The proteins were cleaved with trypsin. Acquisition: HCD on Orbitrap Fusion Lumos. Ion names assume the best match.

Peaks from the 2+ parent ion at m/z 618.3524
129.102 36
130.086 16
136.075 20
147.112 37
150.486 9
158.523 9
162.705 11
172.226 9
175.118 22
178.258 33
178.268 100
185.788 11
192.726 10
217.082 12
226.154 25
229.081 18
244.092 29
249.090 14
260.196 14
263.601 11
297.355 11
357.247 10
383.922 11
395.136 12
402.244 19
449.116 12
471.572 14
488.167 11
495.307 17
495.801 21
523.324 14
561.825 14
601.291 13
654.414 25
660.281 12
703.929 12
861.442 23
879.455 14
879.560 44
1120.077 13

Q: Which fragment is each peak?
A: y1 +K 147.112 | y2 +L 260.196 | y3 +P 357.247 | y6 +PIS 654.414 | y8 +PK 879.560 | y10^2+ +DQ 561.825 | b2 +[Acetyl]-AD 229.081 | b8 879.455 | y1-18 129.102 | y1-17 130.086 | y9-18^2+ 495.307 | y9-17^2+ 495.801 | b8-18 861.442 | PKPIS internal 523.324

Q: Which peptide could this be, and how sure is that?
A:
  [Acetyl]-ADQPKPISPLK (99%)